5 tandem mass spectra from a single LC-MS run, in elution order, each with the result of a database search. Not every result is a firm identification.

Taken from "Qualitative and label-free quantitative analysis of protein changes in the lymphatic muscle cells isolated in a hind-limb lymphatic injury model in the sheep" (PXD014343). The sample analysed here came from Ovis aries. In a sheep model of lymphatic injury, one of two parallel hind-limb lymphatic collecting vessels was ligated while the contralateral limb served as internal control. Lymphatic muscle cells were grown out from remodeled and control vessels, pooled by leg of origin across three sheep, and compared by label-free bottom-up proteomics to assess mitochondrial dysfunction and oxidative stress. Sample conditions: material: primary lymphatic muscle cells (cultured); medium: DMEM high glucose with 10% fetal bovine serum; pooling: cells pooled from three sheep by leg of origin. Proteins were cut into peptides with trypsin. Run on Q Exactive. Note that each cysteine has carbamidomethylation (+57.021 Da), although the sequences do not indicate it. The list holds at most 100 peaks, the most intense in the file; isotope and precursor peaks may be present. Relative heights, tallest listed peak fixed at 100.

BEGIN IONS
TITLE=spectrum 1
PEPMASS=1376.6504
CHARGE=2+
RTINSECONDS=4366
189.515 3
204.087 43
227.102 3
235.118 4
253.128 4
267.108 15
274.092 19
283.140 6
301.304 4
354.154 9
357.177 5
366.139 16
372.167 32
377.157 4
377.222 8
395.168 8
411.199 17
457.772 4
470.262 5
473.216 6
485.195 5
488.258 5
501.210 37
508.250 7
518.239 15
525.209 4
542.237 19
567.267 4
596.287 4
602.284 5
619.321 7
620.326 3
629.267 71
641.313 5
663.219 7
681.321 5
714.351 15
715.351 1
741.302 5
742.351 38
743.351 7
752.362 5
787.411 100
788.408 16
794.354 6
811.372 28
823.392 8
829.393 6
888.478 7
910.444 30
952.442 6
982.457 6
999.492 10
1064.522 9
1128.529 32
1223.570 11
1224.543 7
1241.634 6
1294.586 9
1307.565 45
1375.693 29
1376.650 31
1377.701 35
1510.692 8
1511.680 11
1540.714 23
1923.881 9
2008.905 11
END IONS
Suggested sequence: LLGADSATVFNVQEPEEEAANQEYK (strong)
Order taken from the database: L1-D5, S6-E14, P15-E17, Q22-K25
Explained peaks: 567.27 = y4 | 681.32 = y5 | 752.36 = y6 | 823.39 = y7 | 952.44 = y8 | 1307.57 = y11 | 470.26 = b5 | 1376.65 = prec^2

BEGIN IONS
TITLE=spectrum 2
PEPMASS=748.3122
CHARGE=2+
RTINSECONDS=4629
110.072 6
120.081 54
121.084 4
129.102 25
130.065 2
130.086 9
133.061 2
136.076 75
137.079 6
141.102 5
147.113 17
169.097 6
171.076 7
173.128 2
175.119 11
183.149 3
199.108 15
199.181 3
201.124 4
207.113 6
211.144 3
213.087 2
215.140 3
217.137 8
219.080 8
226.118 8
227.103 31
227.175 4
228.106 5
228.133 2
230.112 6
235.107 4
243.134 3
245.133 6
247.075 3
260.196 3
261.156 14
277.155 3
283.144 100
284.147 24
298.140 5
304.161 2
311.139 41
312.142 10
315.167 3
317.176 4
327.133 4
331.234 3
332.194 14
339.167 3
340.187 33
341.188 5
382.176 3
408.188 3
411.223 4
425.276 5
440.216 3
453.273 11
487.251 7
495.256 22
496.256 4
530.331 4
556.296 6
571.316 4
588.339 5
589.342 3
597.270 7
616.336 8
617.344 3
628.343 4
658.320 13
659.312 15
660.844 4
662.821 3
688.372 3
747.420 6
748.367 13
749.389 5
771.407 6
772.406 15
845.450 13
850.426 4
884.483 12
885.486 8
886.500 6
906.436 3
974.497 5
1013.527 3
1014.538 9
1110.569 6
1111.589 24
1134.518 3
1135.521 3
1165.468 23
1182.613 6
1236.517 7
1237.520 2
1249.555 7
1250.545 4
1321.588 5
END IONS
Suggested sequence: DMDCEWELLER (strong)
Order taken from the database: D1-M2, W6-E7
Explained peaks: 175.12 = y1 | 304.16 = y2 | 530.33 = y4 | 845.45 = y6 | 974.50 = y7 | 1134.52 = y8 | 1249.56 = y9 | 247.08 = b2 | 219.08 = a2 | 1135.52 = y8 iso1

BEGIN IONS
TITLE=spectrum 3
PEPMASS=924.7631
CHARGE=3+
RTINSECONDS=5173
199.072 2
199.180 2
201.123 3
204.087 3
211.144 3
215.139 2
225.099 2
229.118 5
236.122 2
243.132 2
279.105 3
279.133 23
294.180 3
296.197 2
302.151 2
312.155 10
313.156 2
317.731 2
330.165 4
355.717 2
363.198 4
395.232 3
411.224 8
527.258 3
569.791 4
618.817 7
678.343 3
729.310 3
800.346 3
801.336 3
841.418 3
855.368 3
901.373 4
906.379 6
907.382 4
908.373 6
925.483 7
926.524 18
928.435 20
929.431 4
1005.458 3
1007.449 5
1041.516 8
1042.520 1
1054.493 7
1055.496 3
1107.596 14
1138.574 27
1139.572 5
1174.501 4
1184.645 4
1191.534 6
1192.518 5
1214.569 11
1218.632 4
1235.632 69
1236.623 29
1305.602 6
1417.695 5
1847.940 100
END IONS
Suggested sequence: DSNQFHATCLDTFPPISYLSDTSR (strong)
Order taken from the database: D1-H6, C9-L10, D11-F13, L19-D21, T22-R24
Explained peaks: 363.20 = y3 | 678.34 = y6 | 841.42 = y7 | 928.44 = y8 | 1041.52 = y9 | 1138.57 = y10 | 569.79 = y10^2 | 1235.63 = y11 | 729.31 = b6 | 800.35 = b7 | 901.37 = b8 | 1174.50 = b10 | 312.16 = int LDT-H2O | 330.17 = int LDT | 395.23 = int PPIS | 313.16 = int LDT-H2O iso1 | 929.43 = y8 iso1 | 1042.52 = y9 iso1 | 1139.57 = y10 iso1

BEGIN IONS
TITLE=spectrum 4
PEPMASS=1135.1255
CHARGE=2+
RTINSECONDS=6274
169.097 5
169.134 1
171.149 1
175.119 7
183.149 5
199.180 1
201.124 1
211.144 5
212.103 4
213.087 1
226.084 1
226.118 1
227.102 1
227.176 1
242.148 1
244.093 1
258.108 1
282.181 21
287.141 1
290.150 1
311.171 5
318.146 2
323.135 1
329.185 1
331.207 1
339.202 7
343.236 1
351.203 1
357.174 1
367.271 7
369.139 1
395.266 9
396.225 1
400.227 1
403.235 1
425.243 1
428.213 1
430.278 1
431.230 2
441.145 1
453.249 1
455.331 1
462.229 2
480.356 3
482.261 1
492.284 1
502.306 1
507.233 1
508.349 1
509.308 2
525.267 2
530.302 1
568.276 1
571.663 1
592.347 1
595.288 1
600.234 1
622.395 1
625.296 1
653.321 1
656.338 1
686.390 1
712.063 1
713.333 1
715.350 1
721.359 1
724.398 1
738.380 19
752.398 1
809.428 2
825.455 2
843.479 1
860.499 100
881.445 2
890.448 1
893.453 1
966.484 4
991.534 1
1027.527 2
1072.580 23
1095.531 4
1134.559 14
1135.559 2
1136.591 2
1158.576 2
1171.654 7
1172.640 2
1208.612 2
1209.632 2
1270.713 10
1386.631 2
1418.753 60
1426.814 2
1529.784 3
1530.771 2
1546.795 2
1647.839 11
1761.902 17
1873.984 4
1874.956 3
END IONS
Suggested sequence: IPALLNTQPLLELDYIATDR (very strong)
Order taken from the database: I1-P2, P9-L10, L13-D14, Y15-I16, A17-T18
Explained peaks: 175.12 = y1 | 290.15 = y2 | 462.23 = y4 | 738.38 = y6 | 966.48 = y8 | 1095.53 = y9 | 1208.61 = y10 | 1418.75 = y12 | 1546.80 = y13 | 1647.84 = y14 | 1761.90 = y15 | 881.45 = y15^2 | 1874.96 = y16 | 211.14 = b2 | 282.18 = b3 | 395.27 = b4 | 508.35 = b5 | 622.40 = b6 | 721.36 = y6-NH3 | 1529.78 = y13-NH3 | 183.15 = a2 | 367.27 = a4 | 480.36 = a5 | 169.10 = int PA | 199.18 = int LL-CO | 226.12 = int QP | 227.18 = int LL | 311.17 = int LNT-H2O | 329.19 = int LNT | 339.20 = int QPL | 509.31 = int PALLN

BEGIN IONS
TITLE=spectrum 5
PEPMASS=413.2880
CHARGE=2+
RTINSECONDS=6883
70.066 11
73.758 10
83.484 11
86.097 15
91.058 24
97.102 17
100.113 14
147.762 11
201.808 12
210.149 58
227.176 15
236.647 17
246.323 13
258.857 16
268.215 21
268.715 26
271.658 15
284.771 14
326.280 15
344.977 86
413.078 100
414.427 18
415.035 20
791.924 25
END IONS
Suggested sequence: LLPRKAK (weak)
Explained peaks: 227.18 = b2 | 70.07 = Imm-P | 86.10 = Imm-L/I